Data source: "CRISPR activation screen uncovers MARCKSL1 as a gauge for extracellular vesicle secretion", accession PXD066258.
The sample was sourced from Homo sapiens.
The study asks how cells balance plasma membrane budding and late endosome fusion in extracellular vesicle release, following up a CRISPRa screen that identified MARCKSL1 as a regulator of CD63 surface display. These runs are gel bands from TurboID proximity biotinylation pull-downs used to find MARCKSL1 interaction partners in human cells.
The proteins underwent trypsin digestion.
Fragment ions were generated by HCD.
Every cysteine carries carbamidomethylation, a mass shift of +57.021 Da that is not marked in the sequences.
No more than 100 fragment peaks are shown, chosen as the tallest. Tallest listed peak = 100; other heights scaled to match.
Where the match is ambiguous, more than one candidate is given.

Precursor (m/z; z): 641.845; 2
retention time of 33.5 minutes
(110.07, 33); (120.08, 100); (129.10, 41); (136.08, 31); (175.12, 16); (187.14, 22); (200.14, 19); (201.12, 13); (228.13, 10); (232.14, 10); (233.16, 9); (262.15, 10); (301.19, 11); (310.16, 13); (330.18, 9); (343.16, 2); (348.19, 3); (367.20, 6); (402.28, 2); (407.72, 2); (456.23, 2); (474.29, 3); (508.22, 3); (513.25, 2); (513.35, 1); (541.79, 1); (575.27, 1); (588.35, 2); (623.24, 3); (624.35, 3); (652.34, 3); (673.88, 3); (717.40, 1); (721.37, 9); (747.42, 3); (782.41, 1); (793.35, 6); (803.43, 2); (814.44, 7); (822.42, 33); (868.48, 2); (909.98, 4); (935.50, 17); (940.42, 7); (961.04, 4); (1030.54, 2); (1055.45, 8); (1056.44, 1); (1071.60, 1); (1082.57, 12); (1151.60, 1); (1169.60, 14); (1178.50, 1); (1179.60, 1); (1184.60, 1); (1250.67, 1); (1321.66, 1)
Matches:
- LSFITK[Biotin]GYK: probable, 90%
Chemical formula: C61H95N13O15S | Intensity explained: 55% | Bond coverage: 6 of 8 | From protein: Insulin receptor substrate 4 (IRS4, O14654) | Protein positions: 892-900 | Protein's organism: Homo sapiens | Measured neutral mass: 1281.675 Da
Explained peaks: 120.08 -> imm(F) | 129.10 -> y1-H2O | 822.42 -> y5 | 136.08 -> imm(Y) | 935.50 -> y6 | 1169.60 -> y8 | 201.12 -> b2 | 1082.57 -> y7 | 330.18 -> b3-H2O | 721.37 -> y4 | 367.20 -> y3 | 348.19 -> b3 | 456.23 -> internal-TK[Biotin] | 513.25 -> internal-TK[Biotin]G | 575.27 -> internal-K[Biotin]GY | 541.79 -> y7(2+) | 1151.60 -> y8-H2O